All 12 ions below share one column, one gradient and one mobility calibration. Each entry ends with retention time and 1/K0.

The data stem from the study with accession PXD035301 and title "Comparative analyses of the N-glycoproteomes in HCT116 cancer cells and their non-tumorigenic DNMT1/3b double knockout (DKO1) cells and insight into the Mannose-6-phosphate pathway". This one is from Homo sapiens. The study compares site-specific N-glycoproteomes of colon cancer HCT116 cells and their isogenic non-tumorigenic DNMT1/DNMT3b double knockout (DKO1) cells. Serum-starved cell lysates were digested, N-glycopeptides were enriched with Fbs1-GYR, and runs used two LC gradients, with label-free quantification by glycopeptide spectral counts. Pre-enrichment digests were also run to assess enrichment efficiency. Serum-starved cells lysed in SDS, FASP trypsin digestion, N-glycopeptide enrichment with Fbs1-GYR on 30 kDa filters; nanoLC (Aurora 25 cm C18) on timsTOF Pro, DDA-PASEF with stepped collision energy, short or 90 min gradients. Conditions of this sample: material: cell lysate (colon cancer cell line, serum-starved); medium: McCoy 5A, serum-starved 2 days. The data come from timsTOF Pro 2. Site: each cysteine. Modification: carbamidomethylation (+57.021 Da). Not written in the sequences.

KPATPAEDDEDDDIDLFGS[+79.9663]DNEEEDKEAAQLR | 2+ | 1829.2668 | 61.8 min | 1.491
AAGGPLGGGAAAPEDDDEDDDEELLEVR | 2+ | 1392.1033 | 66.8 min | 1.306
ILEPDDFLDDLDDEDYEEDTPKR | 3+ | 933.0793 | 81.3 min | 1.059
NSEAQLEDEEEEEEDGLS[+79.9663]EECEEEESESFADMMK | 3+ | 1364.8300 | 80.9 min | 1.136
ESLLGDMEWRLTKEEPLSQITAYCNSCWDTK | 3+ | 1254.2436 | 75.7 min | 1.157
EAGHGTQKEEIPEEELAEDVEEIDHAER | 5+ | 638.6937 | 63.0 min | 0.889
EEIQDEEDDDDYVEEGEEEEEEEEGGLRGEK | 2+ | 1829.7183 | 56.5 min | 1.392
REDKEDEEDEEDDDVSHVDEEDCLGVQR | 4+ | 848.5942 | 35.9 min | 0.815
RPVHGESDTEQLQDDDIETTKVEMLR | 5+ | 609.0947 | 44.4 min | 0.848
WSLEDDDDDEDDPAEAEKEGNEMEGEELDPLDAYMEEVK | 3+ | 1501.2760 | 91.8 min | 1.209
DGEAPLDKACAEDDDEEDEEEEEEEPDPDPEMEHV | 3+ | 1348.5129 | 57.1 min | 1.109
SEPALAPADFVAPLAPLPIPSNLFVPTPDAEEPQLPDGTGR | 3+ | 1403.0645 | 101.5 min | 1.181